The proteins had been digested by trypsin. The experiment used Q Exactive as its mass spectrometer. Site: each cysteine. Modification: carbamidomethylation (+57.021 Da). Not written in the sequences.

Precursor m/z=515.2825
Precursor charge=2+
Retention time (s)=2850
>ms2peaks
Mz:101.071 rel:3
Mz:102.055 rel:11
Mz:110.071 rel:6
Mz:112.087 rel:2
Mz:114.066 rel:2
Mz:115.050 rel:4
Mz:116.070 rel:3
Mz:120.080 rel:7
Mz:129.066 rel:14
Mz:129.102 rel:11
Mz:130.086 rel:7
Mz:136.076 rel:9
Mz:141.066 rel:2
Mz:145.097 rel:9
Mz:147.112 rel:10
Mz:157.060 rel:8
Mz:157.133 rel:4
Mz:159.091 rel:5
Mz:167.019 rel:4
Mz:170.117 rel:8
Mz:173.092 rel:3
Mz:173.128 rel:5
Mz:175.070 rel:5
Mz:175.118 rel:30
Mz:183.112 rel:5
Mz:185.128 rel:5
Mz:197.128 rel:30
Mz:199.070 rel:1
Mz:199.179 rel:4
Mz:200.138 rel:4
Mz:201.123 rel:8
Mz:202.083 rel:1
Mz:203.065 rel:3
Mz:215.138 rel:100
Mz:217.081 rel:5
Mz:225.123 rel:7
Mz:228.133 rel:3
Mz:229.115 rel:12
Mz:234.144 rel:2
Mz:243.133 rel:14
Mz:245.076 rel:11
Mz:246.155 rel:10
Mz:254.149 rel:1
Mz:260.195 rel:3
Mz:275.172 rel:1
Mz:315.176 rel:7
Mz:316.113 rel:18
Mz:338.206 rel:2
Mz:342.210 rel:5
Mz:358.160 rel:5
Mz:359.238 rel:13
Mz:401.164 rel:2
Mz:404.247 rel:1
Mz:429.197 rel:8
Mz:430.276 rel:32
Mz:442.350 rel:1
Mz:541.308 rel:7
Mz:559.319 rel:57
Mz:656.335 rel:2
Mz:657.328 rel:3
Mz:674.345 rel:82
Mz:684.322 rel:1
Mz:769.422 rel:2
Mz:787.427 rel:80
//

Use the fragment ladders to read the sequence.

The precursor at m/z 515.2825, charge 2+, has a neutral mass of 1028.550 Da.

Series: y; read from: C-terminus; start: water plus a proton (19.018):
y1 175.118: +156.100 = R
y2 246.155: +71.037 = A
y3 359.238: +113.083 = L/I
y4 430.276: +71.038 = A
y5 559.319: +129.043 = E
y6 674.345: +115.026 = D
y7 787.427: +113.082 = L/I
What remains between the final y ion and the whole peptide (MH+)? 242.13 = a gap that fits E + L/I, or K + N (order open)

Together the steps give {242.13}LDEALAR, with each open stretch written as its mass. I and L are not distinguished.

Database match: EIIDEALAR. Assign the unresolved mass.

Gap 242.13 -> EI (242.127)
Whole peptide: calculated 1028.550 Da, measured 1028.550.

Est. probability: 99%
Explained peaks:
  102.055 a1
  112.087 immonium R-NH3
  157.133 internal AL-CO
  175.118 y1
  185.128 internal AL
  215.138 a2
  217.081 internal DE-CO
  225.123 b2-H2O
  243.133 b2
  245.076 internal DE
  246.155 y2
  316.113 internal DEA
  338.206 b3-H2O
  342.210 y3-NH3
  358.160 internal IDE
  359.238 y3
  429.197 internal IDEA
  430.276 y4
  541.308 y5-H2O
  559.319 y5
  656.335 y6-H2O
  674.345 y6
  769.422 y7-H2O
  787.427 y7